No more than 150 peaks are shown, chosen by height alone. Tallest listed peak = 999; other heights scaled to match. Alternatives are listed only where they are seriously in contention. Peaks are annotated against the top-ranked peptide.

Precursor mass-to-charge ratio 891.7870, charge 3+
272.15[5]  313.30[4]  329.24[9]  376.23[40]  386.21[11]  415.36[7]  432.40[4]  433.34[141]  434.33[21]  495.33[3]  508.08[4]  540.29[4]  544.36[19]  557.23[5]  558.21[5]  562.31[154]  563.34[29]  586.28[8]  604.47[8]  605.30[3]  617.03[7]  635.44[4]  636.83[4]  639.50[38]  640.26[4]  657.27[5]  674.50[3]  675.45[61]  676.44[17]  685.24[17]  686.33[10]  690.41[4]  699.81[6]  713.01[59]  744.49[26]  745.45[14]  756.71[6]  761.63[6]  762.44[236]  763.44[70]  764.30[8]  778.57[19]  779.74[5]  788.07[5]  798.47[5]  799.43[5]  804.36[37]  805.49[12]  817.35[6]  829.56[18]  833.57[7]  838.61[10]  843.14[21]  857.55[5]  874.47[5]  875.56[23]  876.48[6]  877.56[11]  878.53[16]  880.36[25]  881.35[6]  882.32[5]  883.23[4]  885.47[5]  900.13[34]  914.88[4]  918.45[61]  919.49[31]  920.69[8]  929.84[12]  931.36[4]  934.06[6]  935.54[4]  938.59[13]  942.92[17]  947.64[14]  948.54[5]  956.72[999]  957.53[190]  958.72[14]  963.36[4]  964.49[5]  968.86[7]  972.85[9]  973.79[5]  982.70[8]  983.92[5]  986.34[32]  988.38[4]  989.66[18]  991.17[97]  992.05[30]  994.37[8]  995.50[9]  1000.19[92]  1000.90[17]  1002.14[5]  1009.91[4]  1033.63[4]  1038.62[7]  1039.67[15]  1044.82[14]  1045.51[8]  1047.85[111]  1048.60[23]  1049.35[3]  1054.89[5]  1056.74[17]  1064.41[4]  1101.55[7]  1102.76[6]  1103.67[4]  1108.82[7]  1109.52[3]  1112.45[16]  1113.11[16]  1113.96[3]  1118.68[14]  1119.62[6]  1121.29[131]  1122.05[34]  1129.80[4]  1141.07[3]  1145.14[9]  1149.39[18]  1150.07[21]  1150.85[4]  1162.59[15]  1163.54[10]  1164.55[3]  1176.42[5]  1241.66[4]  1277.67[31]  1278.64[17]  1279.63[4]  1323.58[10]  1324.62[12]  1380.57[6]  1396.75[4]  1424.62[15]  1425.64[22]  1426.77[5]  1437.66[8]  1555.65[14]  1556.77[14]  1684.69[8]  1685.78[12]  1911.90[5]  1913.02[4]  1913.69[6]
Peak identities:
* 376.23 = y1
* 433.34 = y2
* 562.31 = y3
* 762.44 = y5
* 875.56 = y6
* 804.36 = b5
* 918.45 = b6
* 1277.67 = b9
* 639.50 = b9^2
* 713.01 = b10^2
* 843.14 = b12^2
* 900.13 = b13^2
* 956.72 = b14^2
* 1121.29 = b17^2
* 744.49 = y5-H2O
* 1047.85 = b16-H2O^2
* 991.17 = b15-H2O^2 or y15-H2O^2
* 1000.19 = y15^2 or b15^2
* 434.33 = y2 isotope
* 563.34 = y3 isotope
* 745.45 = y5-H2O isotope
* 763.44 = y5 isotope
* 805.49 = b5 isotope
* 876.48 = y6 isotope
* 919.49 = b6 isotope
* 1278.64 = b9 isotope
Peptide call: (tmt)-VFQAENPFDFMENISLEGK(tmt)
ID confidence: strong, 90%
Formula: C116[13C]8H187N25[15N]2O36S
Precursor mass error: -6.4 ppm
Share of listed intensity explained: 65%
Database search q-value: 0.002
Species: Homo sapiens
Order not shown by the fragments: V1-E5, P7-D9, M11-E12, S15-L16

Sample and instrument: Organism of origin: Homo sapiens. The protease here was trypsin. The instrument was Orbitrap Fusion Lumos, and the fragmentation method was CID. The fragment scans are low resolution (about ±0.5 m/z).